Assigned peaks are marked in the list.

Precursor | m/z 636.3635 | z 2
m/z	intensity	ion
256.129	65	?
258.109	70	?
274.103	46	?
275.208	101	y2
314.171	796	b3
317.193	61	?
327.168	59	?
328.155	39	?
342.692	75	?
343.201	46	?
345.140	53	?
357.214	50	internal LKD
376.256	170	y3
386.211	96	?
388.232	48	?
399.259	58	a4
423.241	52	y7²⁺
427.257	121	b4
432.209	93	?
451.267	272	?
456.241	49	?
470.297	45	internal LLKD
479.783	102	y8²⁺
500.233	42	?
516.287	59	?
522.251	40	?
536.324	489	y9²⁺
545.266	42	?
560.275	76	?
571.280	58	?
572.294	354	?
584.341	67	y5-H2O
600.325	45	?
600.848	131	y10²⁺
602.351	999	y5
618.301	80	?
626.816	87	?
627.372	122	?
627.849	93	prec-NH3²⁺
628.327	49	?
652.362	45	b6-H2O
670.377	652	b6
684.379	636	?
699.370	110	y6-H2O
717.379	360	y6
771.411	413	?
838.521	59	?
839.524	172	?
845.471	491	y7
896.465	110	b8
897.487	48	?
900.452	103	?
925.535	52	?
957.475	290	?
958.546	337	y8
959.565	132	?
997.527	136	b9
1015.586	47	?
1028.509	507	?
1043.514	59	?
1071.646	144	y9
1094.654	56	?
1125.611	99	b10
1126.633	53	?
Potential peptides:
- AELLKDPETKK - 99%
Mods: none
Theoretical neutral mass: 1270.7133 Da
Mass error: -0.6 ppm
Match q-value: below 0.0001

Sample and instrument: Organism of origin: Myxococcus xanthus. Proteolytic enzyme: trypsin. Instrument: Orbitrap Exploris 480, HCD.